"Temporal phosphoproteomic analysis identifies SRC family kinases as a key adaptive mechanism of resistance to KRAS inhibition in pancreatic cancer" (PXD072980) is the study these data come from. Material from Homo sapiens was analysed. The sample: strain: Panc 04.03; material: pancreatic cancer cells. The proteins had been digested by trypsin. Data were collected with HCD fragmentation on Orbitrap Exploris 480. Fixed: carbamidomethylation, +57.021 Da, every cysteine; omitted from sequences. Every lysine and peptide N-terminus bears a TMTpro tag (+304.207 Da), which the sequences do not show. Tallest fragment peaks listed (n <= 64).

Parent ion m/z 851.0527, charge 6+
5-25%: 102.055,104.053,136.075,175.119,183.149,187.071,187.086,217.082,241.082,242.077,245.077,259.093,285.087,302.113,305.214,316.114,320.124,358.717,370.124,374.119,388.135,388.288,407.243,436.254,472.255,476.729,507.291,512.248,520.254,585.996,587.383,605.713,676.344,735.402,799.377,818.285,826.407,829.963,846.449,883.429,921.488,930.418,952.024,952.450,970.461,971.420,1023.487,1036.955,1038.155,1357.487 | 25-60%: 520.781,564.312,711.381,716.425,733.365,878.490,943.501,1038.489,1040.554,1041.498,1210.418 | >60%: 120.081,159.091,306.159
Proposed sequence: MAGFDGSAWDEEEEEPPDHQY[Phospho]YNDFPGKEPPLGGVVDMR selected as M+2
How sure: about even, 50%
Close rivals: MAGFDGSAWDEEEEEPPDHQYY[Phospho]NDFPGKEPPLGGVVDMR selected as M+2, about even, 50%
The site of the modification is ambiguous.
Source protein: SHC-transforming protein 1 (SHC1, P29353)
Fragment ions (first sequence):
mz,ion
175.119,y1 +R
306.159,y2 +M
520.254,y4 +VD
676.344,y6 +GV
733.365,y7 +G
846.449,y8 +L
943.501,y9 +P
472.255,y9^2
1040.554,y10 +P
520.781,y10^2
829.963,y13^2 +GKE
878.490,y14^2 +P
585.996,y14^3
952.024,y15^2 +F
1038.155,y24^3
436.254,b1 +M
507.291,b2 +A
564.312,b3 +G
711.381,b4 +F
826.407,b5 +D
883.429,b6 +G
970.461,b7 +S
1041.498,b8 +A
952.450,b7-H2O
1023.487,b8-H2O
217.082,int. DE-CO
241.082,int. EE-H2O
245.077,int. DE
259.093,int. EE
302.113,int. WD
320.124,int. GFD
370.124,int. EEE-H2O
374.119,int. DEE
388.135,int. EEE
587.383,int. PGK
716.425,int. PGKE
818.285,int. PPDHQY[Phospho]
102.055,E immonium
104.053,M immonium
120.081,F immonium
136.075,Y immonium
159.091,W immonium
305.214,whole tag
1038.489,y24^3 isotope